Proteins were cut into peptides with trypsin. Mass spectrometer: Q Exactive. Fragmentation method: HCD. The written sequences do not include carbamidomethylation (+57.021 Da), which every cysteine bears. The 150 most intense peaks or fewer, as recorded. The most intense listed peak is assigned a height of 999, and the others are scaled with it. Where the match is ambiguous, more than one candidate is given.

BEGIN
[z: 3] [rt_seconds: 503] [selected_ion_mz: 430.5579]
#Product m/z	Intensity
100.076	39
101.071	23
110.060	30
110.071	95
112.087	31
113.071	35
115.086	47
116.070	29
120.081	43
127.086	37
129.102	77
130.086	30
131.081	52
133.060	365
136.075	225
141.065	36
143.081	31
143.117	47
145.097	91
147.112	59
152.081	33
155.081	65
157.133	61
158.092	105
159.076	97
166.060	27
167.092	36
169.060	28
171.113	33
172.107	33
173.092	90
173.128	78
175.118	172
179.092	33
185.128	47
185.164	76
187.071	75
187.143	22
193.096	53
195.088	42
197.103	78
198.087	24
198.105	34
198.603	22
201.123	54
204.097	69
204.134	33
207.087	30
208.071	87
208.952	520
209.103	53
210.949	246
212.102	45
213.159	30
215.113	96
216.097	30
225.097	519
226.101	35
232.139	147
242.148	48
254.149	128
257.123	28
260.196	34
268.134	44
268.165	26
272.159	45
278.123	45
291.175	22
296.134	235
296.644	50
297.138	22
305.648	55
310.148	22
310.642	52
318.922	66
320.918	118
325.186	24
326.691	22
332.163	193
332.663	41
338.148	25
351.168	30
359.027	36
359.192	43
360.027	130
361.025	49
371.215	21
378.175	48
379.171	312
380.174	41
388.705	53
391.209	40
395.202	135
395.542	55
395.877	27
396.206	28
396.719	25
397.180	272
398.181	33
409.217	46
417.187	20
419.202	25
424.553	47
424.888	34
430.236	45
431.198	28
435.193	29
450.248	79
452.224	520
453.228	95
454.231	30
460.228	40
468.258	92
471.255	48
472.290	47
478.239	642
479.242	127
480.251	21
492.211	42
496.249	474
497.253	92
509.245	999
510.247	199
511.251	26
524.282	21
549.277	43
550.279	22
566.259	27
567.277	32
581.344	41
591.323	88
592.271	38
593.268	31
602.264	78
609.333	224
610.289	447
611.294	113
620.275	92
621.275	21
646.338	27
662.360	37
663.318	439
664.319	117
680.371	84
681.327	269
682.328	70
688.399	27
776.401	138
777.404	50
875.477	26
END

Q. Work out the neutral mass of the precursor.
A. In daltons, 1288.652, from (m/z − 1.00728) × 3.

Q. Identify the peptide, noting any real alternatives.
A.
1. SHATVIATGGYGR 99%

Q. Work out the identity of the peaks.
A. 175.118 y(1), 232.139 y(2), 395.202 y(3), 452.224 y(4), 509.245 y(5), 610.289 y(6), 305.648 y(6)^2, 681.327 y(7), 225.097 b(2), 296.134 b(3), 397.180 b(4), 496.249 b(5), 609.333 b(6), 680.371 b(7), 391.209 b(8)^2, 158.092 y(1)-NH3, 215.113 y(2)-NH3, 378.175 y(3)-NH3, 435.193 y(4)-NH3, 296.644 y(6)-H2O^2, 663.318 y(7)-H2O, 332.163 y(7)-H2O^2, 776.401 y(8)-H2O, 388.705 y(8)-H2O^2, 875.477 y(9)-H2O, 524.282 y(11)-H2O^2, 207.087 b(2)-H2O, 278.123 b(3)-H2O, 379.171 b(4)-H2O, 478.239 b(5)-H2O, 591.323 b(6)-H2O, 662.360 b(7)-H2O, 197.103 a(2), 468.258 a(5), 424.553 precursor-H2O^3, 131.081 internal TG-CO, 141.065 internal TG-H2O, 145.097 internal AT-CO, 155.081 internal AT-H2O, 157.133 internal IA-CO, 159.076 internal TG, 173.092 internal AT, 173.128 internal TV-CO, 185.128 internal IA, 185.164 internal VI-CO, 198.087 internal TGG-H2O, 201.123 internal TV, 209.103 internal HA, 213.159 internal VI, 216.097 internal TGG, 254.149 internal ATV-H2O, 272.159 internal ATV, 310.148 internal HAT, 409.217 internal HATV, 110.071 imm. H, 112.087 imm. R-NH3, 136.075 imm. Y, 226.101 b(2)+i, 297.138 b(3)+i, 332.663 y(7)-H2O^2+i, 380.174 b(4)-H2O+i, 396.206 y(3)+i, 398.181 b(4)+i, 424.888 precursor-H2O^3+i, 453.228 y(4)+i, 454.231 y(4)+2i, 479.242 b(5)-H2O+i, 497.253 b(5)+i, 510.247 y(5)+i, 511.251 y(5)+2i, 611.294 y(6)+i, 664.319 y(7)-H2O+i, 682.328 y(7)+i, 777.404 y(8)-H2O+i

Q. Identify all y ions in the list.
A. y1, y2, y3, y4, y5, y6 and y7.